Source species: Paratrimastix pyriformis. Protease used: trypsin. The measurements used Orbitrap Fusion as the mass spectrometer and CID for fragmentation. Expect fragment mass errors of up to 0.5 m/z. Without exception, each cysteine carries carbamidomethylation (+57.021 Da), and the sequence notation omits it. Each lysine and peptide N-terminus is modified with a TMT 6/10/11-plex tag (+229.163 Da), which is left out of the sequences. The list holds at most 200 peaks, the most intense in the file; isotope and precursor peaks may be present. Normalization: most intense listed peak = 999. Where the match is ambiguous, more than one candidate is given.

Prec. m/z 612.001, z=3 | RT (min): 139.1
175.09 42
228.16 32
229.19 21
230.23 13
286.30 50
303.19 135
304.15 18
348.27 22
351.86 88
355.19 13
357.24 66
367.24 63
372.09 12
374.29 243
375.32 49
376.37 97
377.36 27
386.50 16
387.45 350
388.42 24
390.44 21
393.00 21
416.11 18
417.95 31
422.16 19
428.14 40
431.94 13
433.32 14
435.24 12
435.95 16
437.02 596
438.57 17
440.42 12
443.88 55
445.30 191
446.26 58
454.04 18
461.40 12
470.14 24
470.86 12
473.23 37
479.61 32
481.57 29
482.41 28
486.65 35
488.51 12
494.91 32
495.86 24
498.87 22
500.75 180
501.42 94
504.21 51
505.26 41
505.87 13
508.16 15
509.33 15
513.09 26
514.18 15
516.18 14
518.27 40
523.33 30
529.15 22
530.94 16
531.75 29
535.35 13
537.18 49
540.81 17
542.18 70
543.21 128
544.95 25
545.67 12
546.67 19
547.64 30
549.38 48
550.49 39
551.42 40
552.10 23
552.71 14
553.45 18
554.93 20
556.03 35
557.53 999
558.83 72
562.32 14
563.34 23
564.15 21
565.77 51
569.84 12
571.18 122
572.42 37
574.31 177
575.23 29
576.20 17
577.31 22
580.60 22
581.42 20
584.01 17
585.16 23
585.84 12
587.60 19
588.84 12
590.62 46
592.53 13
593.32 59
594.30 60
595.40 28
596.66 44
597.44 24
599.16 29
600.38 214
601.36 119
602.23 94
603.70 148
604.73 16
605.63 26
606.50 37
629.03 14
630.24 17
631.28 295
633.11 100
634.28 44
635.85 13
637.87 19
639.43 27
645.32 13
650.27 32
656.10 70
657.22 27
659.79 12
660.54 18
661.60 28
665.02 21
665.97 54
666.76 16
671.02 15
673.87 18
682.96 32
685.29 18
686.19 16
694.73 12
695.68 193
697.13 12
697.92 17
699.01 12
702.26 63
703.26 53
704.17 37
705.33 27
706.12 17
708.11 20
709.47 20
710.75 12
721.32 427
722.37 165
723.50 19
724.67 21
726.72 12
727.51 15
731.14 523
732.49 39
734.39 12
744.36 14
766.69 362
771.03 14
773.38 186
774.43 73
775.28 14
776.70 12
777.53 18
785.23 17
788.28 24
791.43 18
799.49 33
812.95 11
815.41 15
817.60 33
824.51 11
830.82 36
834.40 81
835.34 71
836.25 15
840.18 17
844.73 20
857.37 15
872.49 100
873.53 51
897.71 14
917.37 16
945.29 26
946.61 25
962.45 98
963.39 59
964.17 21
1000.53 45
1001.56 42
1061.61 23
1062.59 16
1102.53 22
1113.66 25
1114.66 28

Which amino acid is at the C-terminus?
R (arginine).

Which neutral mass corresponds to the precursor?
Using (m/z − 1.00728) × 3, the mass is 1832.981 Da.

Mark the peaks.
175.09 is y1 +R; 303.19 is y2 +Q; 374.29 is y3 +A; 445.30 is y4 +A; 574.31 is y5 +E; 721.32 is y6 +F; 834.40 is y7 +L; 962.45 is y8 +Q; 1061.61 is y9 +V; 351.86 is b5^2+; 773.38 is b6 +A; 387.45 is b6^2+; 872.49 is b7 +V; 437.02 is b7^2+; 1000.53 is b8 +Q; 500.75 is b8^2+; 1113.66 is b9 +L; 557.53 is b9^2+; 631.28 is b10^2+ +F; 695.68 is b11^2+ +E; 731.14 is b12^2+ +A; 766.69 is b13^2+ +A; 375.32 is y3 isotope; 446.26 is y4 isotope; 575.23 is y5 isotope; 722.37 is y6 isotope; 774.43 is b6 isotope; 873.53 is b7 isotope; 963.39 is y8 isotope; 1062.59 is y9 isotope

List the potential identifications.
AAAQMAVQLFEAAQR (0.99)